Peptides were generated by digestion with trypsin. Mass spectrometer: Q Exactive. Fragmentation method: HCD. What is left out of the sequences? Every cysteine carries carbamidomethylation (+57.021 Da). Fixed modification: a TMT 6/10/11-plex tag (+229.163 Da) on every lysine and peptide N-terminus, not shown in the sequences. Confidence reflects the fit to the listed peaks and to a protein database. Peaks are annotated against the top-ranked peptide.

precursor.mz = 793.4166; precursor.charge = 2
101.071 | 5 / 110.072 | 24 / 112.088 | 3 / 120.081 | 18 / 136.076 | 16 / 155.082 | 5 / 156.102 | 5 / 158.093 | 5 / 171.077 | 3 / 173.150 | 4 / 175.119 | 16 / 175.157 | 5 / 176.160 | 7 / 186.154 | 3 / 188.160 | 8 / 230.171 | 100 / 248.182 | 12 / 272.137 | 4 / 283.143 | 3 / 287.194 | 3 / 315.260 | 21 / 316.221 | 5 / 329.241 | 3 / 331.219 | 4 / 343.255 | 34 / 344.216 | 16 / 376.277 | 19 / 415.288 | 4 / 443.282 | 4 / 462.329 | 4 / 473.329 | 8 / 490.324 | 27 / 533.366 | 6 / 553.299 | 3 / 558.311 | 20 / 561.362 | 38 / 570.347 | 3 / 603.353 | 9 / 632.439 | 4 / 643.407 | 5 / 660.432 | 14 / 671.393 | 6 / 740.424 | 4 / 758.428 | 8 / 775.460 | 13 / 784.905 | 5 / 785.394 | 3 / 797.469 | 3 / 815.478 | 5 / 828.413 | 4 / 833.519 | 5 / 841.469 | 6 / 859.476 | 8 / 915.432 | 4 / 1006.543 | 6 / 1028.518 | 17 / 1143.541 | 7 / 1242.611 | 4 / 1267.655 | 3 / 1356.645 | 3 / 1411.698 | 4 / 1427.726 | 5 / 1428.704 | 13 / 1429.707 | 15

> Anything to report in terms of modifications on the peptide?
Modifications to report: none.

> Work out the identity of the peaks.
175.12 is y1 | 828.41 is y6 | 915.43 is y7 | 1028.52 is y8 | 1143.54 is y9 | 1242.61 is y10 | 344.22 is b1 | 443.28 is b2 | 558.31 is b3 | 671.39 is b4 | 758.43 is b5 | 859.48 is b6 | 1006.54 is b7 | 1411.70 is b10 | 158.09 is y1-NH3 | 272.14 is y2-NH3 | 740.42 is b5-H2O | 841.47 is b6-H2O | 316.22 is a1 | 415.29 is a2 | 784.91 is parent-NH3^2+ | 101.07 is imm(Q) | 112.09 is imm(R-NH3) | 120.08 is imm(F) | 136.08 is imm(Y) | 230.17 is intact tag

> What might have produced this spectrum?
NVDLSTFYQNR (almost certain, 99%)

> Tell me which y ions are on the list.
y1, y6, y7, y8, y9 and y10.

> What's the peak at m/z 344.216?
The identity of the m/z 344.216 peak is b1: the first residue (N), charge 1+.

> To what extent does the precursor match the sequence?
Calc. m/z 793.4122, error +5.5 ppm.

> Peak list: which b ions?
b1, b2, b3, b4, b5, b6, b7 and b10.